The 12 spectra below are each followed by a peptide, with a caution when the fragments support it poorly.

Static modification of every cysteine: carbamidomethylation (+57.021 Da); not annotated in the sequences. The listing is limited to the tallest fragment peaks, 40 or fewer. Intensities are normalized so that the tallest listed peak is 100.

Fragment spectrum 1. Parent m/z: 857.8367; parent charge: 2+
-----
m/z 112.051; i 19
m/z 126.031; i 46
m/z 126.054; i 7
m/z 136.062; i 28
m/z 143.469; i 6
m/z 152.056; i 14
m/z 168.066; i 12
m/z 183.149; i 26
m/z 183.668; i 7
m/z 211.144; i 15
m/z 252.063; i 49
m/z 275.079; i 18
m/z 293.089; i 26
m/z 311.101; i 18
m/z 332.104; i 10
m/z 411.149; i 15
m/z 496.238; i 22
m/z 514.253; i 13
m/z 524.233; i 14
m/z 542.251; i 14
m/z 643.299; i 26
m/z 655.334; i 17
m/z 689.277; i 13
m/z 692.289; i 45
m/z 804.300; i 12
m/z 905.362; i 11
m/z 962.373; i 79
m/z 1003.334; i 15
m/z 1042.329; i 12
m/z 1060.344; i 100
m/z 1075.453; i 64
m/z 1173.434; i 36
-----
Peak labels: {"y9": 1003.334, "y10": 1060.344, "y11": 1173.434, "y13^2+": 692.289, "b3": 332.104, "b5": 542.251, "b6": 655.334, "y7-98": 689.277, "y8-98": 804.300, "y9-98": 905.362, "y10-98": 962.373, "y10-18": 1042.329, "y11-98": 1075.453, "y13-98^2+": 643.299, "b4-18": 411.149, "b5-18": 524.233, "a5": 514.253, "int PI-28": 183.149, "int PI": 211.144}
What it could be:
* ESDPILGTDGS(+79.97)GDDEK (0.90)

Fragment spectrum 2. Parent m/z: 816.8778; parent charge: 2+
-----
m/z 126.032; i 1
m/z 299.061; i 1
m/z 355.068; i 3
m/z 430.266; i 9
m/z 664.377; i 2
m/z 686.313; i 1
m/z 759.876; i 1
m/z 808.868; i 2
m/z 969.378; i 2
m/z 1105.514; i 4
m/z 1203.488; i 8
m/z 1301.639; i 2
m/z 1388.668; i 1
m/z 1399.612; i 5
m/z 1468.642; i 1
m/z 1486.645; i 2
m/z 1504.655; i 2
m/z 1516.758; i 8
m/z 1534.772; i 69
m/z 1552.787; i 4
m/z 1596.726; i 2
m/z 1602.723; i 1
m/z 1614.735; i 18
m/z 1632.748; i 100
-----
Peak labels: {"y4": 430.266, "y6": 664.377, "b9": 969.378, "b11": 1203.488, "b13": 1399.612, "b14": 1486.645, "b11-98": 1105.514, "b13-98": 1301.639, "b14-98": 1388.668, "b14-18": 1468.642, "precursor": 1632.748}
What it could be:
* RNS(+79.97)NTSGTAPHPVSK (0.30)
* RNSNTS(+79.97)GTAPHPVSK (0.25)
* RNSNT(+79.97)SGTAPHPVSK (0.15)
* RNSNTSGT(+79.97)APHPVSK (0.15)
The doubt is over which residue is modified.

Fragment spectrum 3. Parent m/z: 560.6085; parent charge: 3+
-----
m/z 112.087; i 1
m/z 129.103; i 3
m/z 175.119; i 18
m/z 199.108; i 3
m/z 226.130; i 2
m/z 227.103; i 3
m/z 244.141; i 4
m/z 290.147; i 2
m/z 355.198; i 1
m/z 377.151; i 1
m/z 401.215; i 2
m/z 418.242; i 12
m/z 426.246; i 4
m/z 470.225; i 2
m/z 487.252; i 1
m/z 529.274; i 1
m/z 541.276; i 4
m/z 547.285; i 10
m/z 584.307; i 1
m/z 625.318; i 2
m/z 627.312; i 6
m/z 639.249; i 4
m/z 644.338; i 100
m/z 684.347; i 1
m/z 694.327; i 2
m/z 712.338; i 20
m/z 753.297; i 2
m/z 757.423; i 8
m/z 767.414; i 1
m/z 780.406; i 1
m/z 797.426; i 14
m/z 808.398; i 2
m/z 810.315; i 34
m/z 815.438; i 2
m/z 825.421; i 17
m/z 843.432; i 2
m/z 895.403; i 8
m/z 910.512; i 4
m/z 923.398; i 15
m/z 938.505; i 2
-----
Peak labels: {"y1": 175.119, "y2": 290.147, "y3": 418.242, "y4": 547.285, "y5": 644.338, "y6": 757.423, "b2": 244.141, "b5": 639.249, "b6": 753.297, "b6^2+": 377.151, "b7": 810.315, "b8": 923.398, "y3-17": 401.215, "y4-18": 529.274, "y5-17": 627.312, "b2-18": 226.130, "b4-98": 426.246, "b5-98": 541.276, "b7-98": 712.338, "b8-98": 825.421, "b9-98": 938.505, "a8": 895.403, "int PE-28": 199.108, "int PE": 227.103, "int PEK": 355.198, "int PEKD": 470.225, "imm(R-17)": 112.087}
What it could be:
* RSS(+79.97)LDNGLIPEKDR (0.80)
* RS(+79.97)SLDNGLIPEKDR (0.15)
The doubt is over which residue is modified.

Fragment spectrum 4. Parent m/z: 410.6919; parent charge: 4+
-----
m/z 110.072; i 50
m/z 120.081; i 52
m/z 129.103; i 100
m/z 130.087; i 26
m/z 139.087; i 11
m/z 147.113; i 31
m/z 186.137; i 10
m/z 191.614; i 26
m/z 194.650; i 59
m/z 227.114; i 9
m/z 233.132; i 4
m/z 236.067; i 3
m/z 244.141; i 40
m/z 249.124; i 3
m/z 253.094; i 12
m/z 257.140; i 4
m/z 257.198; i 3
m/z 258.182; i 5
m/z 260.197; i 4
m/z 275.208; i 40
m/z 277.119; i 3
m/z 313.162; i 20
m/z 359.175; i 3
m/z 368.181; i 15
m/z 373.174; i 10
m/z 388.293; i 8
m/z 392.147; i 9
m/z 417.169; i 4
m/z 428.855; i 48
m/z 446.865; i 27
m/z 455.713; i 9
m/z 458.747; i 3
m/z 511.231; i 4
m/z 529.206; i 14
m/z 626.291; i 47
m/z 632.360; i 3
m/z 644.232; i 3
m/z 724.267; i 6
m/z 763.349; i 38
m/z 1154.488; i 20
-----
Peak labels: {"y1": 147.113, "y2": 275.208, "y3": 388.293, "y3^2+": 194.650, "y5": 632.360, "y7^2+": 458.747, "b2": 244.141, "b6": 724.267, "y1-18": 129.103, "y1-17": 130.087, "y2-18": 257.198, "y2-17": 258.182, "y3-17^2+": 186.137, "b2-17": 227.114, "b3-98": 313.162, "b6-98": 626.291, "b7-98": 763.349, "b8-98^2+": 455.713, "b10-98": 1154.488, "int FE-28": 249.124, "int DH": 253.094, "int FE": 277.119, "int FED": 392.147, "int DHFE": 529.206, "imm(H)": 110.072, "imm(F)": 120.081}
What it could be:
* SRS(+79.97)PTDHFEDLKK (0.98)

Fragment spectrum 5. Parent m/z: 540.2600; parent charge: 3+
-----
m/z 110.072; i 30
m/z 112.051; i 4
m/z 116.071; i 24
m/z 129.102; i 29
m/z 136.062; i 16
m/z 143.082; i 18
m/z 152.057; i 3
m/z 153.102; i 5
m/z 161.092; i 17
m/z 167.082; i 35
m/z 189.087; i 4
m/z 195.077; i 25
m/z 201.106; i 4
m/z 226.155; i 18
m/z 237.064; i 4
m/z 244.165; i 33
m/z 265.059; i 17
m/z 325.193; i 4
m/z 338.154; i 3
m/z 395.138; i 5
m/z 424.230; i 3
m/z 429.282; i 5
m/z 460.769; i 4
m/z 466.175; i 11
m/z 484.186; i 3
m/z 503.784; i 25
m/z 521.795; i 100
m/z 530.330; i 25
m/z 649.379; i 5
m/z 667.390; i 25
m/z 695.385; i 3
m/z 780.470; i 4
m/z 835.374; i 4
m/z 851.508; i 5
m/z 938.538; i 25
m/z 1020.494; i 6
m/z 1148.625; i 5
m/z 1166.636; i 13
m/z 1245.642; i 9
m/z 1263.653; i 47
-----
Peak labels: {"y2": 244.165, "y4": 429.282, "y5": 530.330, "y6": 667.390, "y7": 780.470, "y8": 851.508, "y9": 938.538, "y11": 1166.636, "b2": 189.087, "y1-18": 129.102, "y2-18": 226.155, "y6-18": 649.379, "y6-18^2+": 325.193, "y9-18^2+": 460.769, "y11-18": 1148.625, "a2": 161.092, "int HTGK": 424.230, "imm(H)": 110.072}
What it could be:
* STPS(+79.97)PMSALHTGKPK (0.90)

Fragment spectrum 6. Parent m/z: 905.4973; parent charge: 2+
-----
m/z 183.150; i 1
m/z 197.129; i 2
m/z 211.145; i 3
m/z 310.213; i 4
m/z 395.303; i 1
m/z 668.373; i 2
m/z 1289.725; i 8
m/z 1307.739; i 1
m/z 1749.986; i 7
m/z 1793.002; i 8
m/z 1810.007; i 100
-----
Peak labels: {"y6": 668.373, "b2": 211.145, "b3": 310.213, "y12-98": 1289.725, "a2": 183.150}
What it could be:
* LPVIPILTQS(+79.97)PVPAER (0.80)
* LPVIPILT(+79.97)QSPVPAER (0.10)
The doubt is over which residue is modified.

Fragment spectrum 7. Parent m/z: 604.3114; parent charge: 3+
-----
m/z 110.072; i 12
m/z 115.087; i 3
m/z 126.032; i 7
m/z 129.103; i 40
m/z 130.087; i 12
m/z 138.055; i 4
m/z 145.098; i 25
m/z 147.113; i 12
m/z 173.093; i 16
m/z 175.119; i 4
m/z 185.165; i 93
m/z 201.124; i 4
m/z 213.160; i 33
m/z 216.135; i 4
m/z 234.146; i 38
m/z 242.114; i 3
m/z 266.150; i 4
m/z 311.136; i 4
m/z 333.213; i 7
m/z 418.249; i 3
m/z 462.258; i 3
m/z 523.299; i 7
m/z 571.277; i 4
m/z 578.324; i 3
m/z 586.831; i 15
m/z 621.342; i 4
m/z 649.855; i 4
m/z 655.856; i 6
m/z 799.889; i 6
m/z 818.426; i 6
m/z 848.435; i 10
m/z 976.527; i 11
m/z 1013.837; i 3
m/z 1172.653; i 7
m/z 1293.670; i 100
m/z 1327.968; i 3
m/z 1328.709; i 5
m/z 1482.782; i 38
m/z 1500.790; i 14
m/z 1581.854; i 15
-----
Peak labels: {"y1": 147.113, "y2": 234.146, "y3": 333.213, "y4": 462.258, "y7": 848.435, "y8": 976.527, "y10": 1172.653, "y10^2+": 586.831, "y14^2+": 799.889, "b2": 213.160, "y1-18": 129.103, "y1-17": 130.087, "y2-18": 216.135, "y11-98^2+": 621.342, "y12-98": 1328.709, "y14-98": 1500.790, "a2": 185.165, "int TA-28": 145.098, "int TA": 173.093, "int VT": 201.124}
What it could be:
* IVTASS(+79.97)PVKEKEEVSK (0.95)

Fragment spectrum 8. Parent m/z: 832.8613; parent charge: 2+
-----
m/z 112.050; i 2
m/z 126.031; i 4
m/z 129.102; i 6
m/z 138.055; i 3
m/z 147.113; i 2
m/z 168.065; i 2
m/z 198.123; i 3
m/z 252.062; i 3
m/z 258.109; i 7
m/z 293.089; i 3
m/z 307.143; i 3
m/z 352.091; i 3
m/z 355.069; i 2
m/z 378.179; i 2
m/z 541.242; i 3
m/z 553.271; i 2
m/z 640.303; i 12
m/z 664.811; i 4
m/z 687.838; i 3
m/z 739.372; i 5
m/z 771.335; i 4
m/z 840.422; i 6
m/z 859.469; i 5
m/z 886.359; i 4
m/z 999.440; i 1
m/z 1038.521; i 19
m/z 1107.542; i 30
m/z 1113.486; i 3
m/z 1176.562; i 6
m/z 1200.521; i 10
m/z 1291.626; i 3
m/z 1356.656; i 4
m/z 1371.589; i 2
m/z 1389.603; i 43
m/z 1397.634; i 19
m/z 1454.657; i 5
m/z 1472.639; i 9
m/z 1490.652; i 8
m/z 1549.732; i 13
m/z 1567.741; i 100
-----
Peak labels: {"y4": 553.271, "y5": 640.303, "y6": 739.372, "y7": 840.422, "y9": 1038.521, "y12": 1389.603, "y13": 1490.652, "y10-98": 1107.542, "y12-98": 1291.626, "y12-18": 1371.589, "y13-18": 1472.639, "b3-18": 258.109, "int PSS(+79.97)": 352.091}
What it could be:
* SSTPSS(+79.97)PTTVSTNYR (0.98)

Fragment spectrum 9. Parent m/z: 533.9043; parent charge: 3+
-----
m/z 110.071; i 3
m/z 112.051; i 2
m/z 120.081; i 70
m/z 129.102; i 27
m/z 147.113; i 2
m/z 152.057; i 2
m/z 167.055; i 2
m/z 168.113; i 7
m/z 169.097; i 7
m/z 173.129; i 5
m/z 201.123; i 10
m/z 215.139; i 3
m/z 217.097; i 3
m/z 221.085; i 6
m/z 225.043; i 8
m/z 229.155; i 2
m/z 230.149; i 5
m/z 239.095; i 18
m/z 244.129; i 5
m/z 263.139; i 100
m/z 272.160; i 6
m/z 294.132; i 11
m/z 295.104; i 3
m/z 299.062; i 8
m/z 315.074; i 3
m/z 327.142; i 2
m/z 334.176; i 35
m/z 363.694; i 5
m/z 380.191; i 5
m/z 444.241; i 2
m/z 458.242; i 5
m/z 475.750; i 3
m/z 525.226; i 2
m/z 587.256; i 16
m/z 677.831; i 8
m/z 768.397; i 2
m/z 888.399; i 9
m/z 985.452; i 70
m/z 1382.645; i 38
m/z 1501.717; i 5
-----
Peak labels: {"y3": 327.142, "y5": 587.256, "y5^2+": 294.132, "y8": 888.399, "y9": 985.452, "b2": 315.074, "y13-98^2+": 677.831, "b2-98": 217.097, "b8-98": 768.397, "b9-98^2+": 458.242, "imm(H)": 110.071, "imm(F)": 120.081}
What it could be:
* FS(+79.97)ATKPPGFPYGHN (0.98)

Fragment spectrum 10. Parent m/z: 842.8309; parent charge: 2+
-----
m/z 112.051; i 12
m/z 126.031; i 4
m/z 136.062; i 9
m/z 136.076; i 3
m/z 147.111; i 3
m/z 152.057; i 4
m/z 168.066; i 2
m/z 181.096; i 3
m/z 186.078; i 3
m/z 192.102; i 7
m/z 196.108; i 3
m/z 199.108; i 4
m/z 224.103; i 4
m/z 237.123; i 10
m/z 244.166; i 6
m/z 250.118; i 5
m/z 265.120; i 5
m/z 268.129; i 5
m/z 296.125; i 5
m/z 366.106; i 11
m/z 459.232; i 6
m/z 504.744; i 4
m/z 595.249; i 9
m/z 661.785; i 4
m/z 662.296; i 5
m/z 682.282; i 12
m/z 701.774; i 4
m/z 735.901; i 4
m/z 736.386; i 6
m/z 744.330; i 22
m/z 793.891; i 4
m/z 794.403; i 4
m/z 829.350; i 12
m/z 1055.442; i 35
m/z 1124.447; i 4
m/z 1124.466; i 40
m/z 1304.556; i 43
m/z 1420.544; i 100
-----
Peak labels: {"y1": 147.111, "y2": 244.166, "y5": 595.249, "y6": 682.282, "y7": 829.350, "y9": 1055.442, "y12": 1420.544, "b2": 265.120, "y10-98": 1124.466, "y12-98^2+": 661.785, "y12-18^2+": 701.774, "a2": 237.123, "int TP-18": 181.096, "int TP": 199.108, "int PTS(+79.97)": 366.106, "imm(Y)": 136.076}
What it could be:
* YTPTS(+79.97)PEFSPSS(+79.97)PK (0.75)
* YTPTS(+79.97)PEFSPS(+79.97)SPK (0.15)
* YTPT(+79.97)SPEFSPSS(+79.97)PK (0.05)
The doubt is over which residue is modified.

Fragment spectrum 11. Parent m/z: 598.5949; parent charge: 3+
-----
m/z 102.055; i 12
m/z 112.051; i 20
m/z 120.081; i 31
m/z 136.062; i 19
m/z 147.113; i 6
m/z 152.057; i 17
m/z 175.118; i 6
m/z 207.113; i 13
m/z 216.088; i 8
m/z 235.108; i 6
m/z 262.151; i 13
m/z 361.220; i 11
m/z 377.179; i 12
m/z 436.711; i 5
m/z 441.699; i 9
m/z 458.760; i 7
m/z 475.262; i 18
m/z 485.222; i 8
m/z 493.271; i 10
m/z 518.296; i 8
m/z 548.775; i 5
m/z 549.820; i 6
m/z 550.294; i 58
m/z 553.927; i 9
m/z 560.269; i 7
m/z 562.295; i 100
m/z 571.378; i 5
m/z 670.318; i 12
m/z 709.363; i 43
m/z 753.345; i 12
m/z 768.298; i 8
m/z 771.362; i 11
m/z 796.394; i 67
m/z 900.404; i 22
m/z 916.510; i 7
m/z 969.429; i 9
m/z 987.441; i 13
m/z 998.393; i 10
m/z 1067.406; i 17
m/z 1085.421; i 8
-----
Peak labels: {"y1": 175.118, "y2": 262.151, "y3": 361.220, "y4": 475.262, "y5": 562.295, "y6": 709.363, "y7": 796.394, "b6": 768.298, "b8": 998.393, "b9": 1085.421, "b6-98": 670.318, "b7-98": 771.362, "b8-98": 900.404, "b9-98": 987.441, "b9-18": 1067.406, "int SF-28": 207.113, "int SF": 235.108, "imm(E)": 102.055, "imm(F)": 120.081}
What it could be:
* S(+79.97)TDRLDTESFSNVSR (0.80)
* ST(+79.97)DRLDTESFSNVSR (0.15)
The doubt is over which residue is modified.

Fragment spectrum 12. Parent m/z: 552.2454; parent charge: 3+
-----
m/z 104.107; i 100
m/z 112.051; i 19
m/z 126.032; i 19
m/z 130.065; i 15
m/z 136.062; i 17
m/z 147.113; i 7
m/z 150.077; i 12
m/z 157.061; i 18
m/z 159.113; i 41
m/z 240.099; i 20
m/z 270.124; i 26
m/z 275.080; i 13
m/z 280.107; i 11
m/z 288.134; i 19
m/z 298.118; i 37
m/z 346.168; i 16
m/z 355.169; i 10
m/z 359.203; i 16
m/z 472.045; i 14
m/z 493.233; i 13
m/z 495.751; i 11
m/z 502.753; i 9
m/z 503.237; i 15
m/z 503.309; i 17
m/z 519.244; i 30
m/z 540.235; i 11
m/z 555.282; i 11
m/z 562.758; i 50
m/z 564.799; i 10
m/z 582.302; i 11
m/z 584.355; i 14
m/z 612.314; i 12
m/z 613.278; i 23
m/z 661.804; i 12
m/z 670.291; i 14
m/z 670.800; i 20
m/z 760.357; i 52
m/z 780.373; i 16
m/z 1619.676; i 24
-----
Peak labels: {"y3": 359.203, "y5": 584.355, "y9^2+": 519.244, "y10^2+": 562.758, "y11^2+": 613.278, "y12^2+": 670.291, "b2-18": 298.118, "a2": 288.134}
What it could be:
* EWNTSANTS(+79.97)PKPSR (0.80)
* EWNTSANT(+79.97)SPKPSR (0.10)
The doubt is over which residue is modified.

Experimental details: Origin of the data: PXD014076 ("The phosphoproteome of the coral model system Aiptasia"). The biological material was derived from Exaiptasia diaphana. Digestion enzyme: trypsin. Fragments with a clear isotope pattern were recalculated as singly charged ions.